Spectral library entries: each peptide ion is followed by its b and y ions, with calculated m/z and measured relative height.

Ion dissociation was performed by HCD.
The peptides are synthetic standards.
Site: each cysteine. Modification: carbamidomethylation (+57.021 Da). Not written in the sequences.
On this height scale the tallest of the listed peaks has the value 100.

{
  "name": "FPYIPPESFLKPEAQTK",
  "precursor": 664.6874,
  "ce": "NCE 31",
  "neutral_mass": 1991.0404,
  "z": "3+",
  "m_z": [147.113,245.128,248.160,337.179,408.192,447.256,521.276,574.819,673.352,687.867,736.393,792.935,801.446,874.467,914.531,1148.631,1374.726,1471.779],
  "height": [1,8,3,1,11,2,4,2,13,11,100,6,3,2,1,1,3,2],
  "annotation": ["y1","b2","y2","y6++","b3","y4","b4","y10++","y6","y12++","y13++","y14++","y7","y15++","y8","y10","y12","y13"]
}

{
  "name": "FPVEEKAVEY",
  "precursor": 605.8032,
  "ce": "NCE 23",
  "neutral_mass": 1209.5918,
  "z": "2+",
  "m_z": [182.081,245.128,311.124,344.197,410.192,450.745,473.239,483.743,515.266,532.269,602.282,609.324,730.377,738.367,801.414,867.409,900.483,966.478,1029.525,1063.531],
  "height": [24,20,12,9,2,3,5,6,45,100,5,4,3,10,6,25,30,36,22,8],
  "annotation": ["y1","b2","y2","b3","y3","b8++","b4","y8++","b9++","y9++","b5","y5","b6","y6","b7","y7","b8","y8","b9","y9"]
}

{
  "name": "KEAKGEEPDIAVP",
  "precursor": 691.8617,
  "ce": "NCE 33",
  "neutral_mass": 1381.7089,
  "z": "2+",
  "m_z": [116.071,215.139,258.145,329.182,386.695,435.222,457.277,492.735,514.287,549.277,584.796,634.330,643.341,772.384,984.463,1097.547,1168.584,1267.653],
  "height": [100,27,3,10,3,5,12,77,3,55,96,14,15,34,31,13,54,16],
  "annotation": ["y1","y2","b2","b3","b7++","b8++","b4","b9++","y5","b10++","b11++","b12++","b6","b7","b9","b10","b11","b12"]
}